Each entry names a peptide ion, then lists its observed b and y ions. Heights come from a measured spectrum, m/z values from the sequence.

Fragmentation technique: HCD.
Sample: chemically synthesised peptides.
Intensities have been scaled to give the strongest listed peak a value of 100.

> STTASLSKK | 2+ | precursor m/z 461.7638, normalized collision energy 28
147.113,27 <y1>
189.087,33 <b2>
275.208,10 <y2>
290.135,5 <b3>
362.240,13 <y3>
367.724,33 <y7++>
418.248,17 <y8++>
475.324,8 <y4>
562.356,40 <y5>
633.393,48 <y6>
734.441,100 <y7>

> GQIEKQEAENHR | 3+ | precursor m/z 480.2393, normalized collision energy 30
186.087,67 <b2>
426.221,20 <y3>
506.252,67 <y8++>
555.263,24 <y4>
570.773,79 <y9++>
626.300,46 <y5>
627.315,100 <y10++>
755.343,16 <y6>
883.402,19 <y7>

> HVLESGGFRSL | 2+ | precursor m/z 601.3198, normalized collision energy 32
110.071,31 <imm H>
132.102,1 <y1>
237.135,58 <b2>
350.219,5 <b3>
375.235,1 <y3>
479.261,4 <b4>
492.257,2 <b9++>
535.773,2 <b10++>
566.293,1 <b5>
579.325,1 <y5>
636.346,5 <y6>
680.336,1 <b7>
723.378,19 <y7>
827.405,1 <b8>
852.421,28 <y8>
965.505,100 <y9>
1064.573,23 <y10>

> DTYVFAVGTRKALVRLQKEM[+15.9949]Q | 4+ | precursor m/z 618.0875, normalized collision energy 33
147.076,23 <y1>
217.082,21 <b2>
294.112,5 <y2>
380.145,12 <b3>
423.154,1 <y3>
479.214,3 <b4>
539.647,1 <y13+++>
551.249,1 <y4>
558.654,5 <y14+++>
580.826,1 <y9++>
591.677,7 <y15+++>
615.356,23 <y16+++>
640.367,1 <b17+++>
664.379,100 <y17+++>
680.392,1 <y11++>
697.402,52 <y18+++>
751.756,33 <y19+++>
792.392,1 <y6>
837.478,3 <y14++>
887.012,2 <y15++>
922.530,4 <y16++>
996.065,6 <y17++>
1045.599,1 <y18++>

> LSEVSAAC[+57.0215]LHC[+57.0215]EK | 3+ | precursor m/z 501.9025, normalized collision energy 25
147.113,16 <y1>
201.123,50 <b2>
330.166,12 <b3>
436.186,9 <y3>
459.202,13 <y7++>
494.721,14 <y8++>
538.237,74 <y9++>
573.245,7 <y4>
587.771,56 <y10++>
652.292,80 <y11++>
686.329,7 <y5>
695.808,100 <y12++>
846.360,7 <y6>
917.397,10 <y7>
988.434,3 <y8>
1075.466,7 <y9>

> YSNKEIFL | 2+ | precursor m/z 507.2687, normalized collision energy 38
132.102,82 <y1>
251.103,23 <b2>
279.170,61 <y2>
311.645,6 <b5++>
365.146,13 <b3>
493.241,33 <b4>
622.283,100 <b5>
649.392,6 <y5>
735.367,56 <b6>

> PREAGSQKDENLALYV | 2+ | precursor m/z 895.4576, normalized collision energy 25
281.150,7 <y2>
394.234,2 <y3>
549.762,2 <b10++>
598.294,4 <b6>
606.784,4 <b11++>
663.326,15 <b12++>
698.844,48 <b13++>
726.353,6 <b7>
755.386,100 <b14++>
836.918,66 <b15++>
854.448,4 <b8>
969.475,5 <b9>
1098.517,3 <b10>
1212.560,3 <b11>
1325.644,3 <b12>
1396.682,2 <b13>